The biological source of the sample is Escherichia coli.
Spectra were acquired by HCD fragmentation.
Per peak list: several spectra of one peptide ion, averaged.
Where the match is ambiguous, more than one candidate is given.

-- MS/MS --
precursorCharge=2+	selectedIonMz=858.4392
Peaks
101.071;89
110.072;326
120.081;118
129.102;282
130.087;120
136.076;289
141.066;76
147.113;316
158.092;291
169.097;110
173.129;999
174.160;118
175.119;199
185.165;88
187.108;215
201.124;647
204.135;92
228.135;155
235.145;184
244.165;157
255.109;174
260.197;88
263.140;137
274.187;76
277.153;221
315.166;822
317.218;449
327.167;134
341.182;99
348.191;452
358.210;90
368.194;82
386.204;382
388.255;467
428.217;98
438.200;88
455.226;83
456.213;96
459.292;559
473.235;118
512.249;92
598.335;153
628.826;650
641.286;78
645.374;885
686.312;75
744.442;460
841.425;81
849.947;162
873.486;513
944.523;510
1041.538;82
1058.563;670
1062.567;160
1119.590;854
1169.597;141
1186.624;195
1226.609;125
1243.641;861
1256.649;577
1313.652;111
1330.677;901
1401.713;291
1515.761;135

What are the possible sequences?
SLNASGQNAEVWAAGLK, probability 99%

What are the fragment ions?
ion	m/z
a2	173.129
y13	1330.677
y6	645.374
y12	1243.641
b3	315.166
y10	1058.563
b2	201.124
y5	459.292
y8	873.486
y9	944.523
y4	388.255
y7	744.442
y3	317.218
b4	386.204
y1	147.113
y14	1401.713
y1-H2O	129.102
y11	1186.624
internal-LN	228.135
y11-NH3	1169.597
y15	1515.761
y12-NH3	1226.609
y1-NH3	130.087
b5	473.235
y13-NH3	1313.652
b5-NH3	456.213
b6-H2O	512.249
a4	358.210
immonium Q	101.071
y2	260.197
b5-H2O	455.226
b4-H2O	368.194
y10-NH3	1041.538
b7-NH3	641.286

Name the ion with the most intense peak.
That peak, m/z 173.129, is a2: the first 2 residues (SL), charge 1+, minus CO.

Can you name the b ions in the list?
b2, b3, b4 and b5.